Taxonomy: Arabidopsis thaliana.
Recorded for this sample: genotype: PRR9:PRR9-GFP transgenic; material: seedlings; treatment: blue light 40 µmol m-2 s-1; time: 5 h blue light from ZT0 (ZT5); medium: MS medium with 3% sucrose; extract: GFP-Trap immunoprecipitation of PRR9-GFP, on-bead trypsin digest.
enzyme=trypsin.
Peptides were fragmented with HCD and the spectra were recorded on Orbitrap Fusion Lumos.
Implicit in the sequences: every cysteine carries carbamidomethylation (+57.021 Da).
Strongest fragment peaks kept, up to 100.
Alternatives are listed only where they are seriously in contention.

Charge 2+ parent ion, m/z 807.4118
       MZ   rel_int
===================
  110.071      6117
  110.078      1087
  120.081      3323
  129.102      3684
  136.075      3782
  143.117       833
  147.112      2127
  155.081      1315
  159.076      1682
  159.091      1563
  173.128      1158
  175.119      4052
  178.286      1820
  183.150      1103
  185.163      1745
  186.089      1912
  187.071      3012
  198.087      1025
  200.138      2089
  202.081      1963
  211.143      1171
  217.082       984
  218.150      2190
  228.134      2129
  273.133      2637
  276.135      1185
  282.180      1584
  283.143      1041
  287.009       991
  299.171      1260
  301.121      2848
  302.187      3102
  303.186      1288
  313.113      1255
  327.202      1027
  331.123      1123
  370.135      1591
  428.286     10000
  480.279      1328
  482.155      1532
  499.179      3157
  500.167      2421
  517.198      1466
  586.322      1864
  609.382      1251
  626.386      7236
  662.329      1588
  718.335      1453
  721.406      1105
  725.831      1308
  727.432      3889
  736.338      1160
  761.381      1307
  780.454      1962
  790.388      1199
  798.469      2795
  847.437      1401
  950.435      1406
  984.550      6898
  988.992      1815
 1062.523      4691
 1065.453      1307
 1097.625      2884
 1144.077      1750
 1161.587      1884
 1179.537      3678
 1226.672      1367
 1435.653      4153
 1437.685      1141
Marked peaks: 147.11: y1 | 218.15: y2 | 428.29: y4 | 626.39: y6 | 727.43: y7 | 798.47: y8 | 984.55: y9 | 1097.63: y10 | 1226.67: y11 | 187.07: b2 | 129.10: y1-H2O | 200.14: y2-H2O | 780.45: y8-H2O | 370.14: b4-H2O | 499.18: b5-H2O | 500.17: b5-NH3 | 159.08: a2 | 282.18: int. PLA | 313.11: int. NSE-H2O | 331.12: int. NSE | 480.28: int. PTPLA | 159.09: immonium W
What it could be:
1. DANSEIWATPTPLAK 75%
2. DANSELWATPTPLAK 25%
I/L variants: identical fragment masses.
Neutral mass: 1612.809 Da